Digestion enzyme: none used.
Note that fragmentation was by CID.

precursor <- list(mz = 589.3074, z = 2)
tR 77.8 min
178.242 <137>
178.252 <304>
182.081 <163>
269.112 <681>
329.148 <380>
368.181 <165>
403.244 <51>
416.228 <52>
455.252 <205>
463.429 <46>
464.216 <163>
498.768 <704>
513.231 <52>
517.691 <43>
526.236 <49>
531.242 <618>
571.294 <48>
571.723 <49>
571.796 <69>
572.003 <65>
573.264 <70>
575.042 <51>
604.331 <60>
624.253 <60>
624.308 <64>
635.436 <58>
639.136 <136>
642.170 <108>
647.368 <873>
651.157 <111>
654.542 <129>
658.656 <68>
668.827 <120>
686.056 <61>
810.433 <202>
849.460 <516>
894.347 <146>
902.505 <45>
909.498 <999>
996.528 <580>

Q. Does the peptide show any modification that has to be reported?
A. None.

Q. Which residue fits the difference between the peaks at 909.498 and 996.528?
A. The two peaks differ by 87.030; this matches serine (S), residue mass 87.032.

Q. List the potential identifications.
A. RMFLVYVSY
Confidence: almost certain

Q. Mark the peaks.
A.
y1: 182.081
y2: 269.112
y3: 368.181
b7(2+): 455.252
b8(2+): 498.768
y4-H2O: 513.231
y4: 531.242
b5: 647.368
b6: 810.433
b7: 909.498
b8: 996.528

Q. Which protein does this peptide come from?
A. Trafficking protein particle complex subunit 11 (TRAPPC11, Q7Z392), residues 851 to 859.

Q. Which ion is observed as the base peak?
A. mz=909.498; ion=b7; description=the first 7 residues (RMFLVYV), charge 1+

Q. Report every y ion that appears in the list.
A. y1, y2, y3 and y4.